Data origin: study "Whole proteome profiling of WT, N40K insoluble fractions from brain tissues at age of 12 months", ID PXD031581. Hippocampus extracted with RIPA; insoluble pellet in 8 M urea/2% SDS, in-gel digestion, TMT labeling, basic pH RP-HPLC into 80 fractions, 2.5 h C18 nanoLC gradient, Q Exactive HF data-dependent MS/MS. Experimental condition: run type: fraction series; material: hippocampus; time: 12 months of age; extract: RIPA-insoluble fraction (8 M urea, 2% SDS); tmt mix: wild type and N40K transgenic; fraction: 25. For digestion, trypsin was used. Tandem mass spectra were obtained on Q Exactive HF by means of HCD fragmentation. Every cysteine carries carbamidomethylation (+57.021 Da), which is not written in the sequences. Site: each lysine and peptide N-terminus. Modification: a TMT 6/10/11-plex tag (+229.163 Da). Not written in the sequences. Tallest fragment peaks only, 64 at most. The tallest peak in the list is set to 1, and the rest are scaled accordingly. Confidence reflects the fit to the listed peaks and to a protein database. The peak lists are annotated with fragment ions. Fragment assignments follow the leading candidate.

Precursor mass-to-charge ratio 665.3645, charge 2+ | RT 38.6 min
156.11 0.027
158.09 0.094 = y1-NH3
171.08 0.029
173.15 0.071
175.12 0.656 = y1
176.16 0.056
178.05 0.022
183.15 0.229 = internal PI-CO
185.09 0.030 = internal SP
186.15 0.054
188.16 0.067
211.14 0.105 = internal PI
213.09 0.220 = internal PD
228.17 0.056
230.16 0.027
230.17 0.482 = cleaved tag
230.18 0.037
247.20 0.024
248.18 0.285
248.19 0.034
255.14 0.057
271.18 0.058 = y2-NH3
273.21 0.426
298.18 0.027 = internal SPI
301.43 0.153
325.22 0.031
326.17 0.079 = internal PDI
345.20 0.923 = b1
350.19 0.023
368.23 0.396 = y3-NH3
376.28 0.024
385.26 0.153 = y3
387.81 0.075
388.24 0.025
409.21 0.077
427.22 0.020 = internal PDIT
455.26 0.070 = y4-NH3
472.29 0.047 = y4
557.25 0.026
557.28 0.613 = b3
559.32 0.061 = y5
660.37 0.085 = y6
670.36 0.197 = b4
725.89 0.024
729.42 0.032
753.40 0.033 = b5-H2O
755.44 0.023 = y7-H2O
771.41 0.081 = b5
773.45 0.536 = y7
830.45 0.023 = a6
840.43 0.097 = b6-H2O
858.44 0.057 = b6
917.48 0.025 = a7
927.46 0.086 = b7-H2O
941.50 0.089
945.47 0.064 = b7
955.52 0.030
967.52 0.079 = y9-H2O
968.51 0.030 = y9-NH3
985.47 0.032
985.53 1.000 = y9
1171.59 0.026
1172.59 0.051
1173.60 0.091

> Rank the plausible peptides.
* DPDITSSPIR (prob. 0.99)

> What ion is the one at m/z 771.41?
m/z 771.41 is b5: the first 5 residues (DPDIT), charge 1+.

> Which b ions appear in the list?
b1, b3, b4, b5, b6 and b7.